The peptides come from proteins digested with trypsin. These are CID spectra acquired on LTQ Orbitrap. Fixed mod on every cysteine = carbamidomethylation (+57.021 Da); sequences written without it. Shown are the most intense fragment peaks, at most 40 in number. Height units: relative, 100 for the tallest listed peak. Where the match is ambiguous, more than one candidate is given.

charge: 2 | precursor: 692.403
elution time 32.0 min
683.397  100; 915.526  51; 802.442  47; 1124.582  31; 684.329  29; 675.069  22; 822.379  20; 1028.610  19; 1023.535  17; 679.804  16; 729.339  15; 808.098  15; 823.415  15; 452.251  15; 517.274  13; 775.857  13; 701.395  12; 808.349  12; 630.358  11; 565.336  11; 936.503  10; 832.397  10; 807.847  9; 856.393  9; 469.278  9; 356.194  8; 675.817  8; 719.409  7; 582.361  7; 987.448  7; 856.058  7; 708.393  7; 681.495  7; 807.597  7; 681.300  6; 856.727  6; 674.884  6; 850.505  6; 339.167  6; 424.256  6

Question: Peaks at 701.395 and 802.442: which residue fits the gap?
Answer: The interval measures 101.047 and matches threonine (T), residue mass 101.048.

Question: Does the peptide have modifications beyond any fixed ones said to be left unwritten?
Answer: No, none.

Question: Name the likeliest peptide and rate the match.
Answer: QNLIITAIQQNK
Confidence: secure, 99%
Alternative assignments: none close

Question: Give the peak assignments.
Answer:
- b3-NH3, 339.167
- b3, 356.194
- b4-NH3, 452.251
- b4, 469.278
- y4, 517.274
- b5-NH3, 565.336
- b5, 582.361
- y5, 630.358
- y6, 701.395
- y7, 802.442
- b8-NH3, 850.505
- y8, 915.526
- y9, 1028.610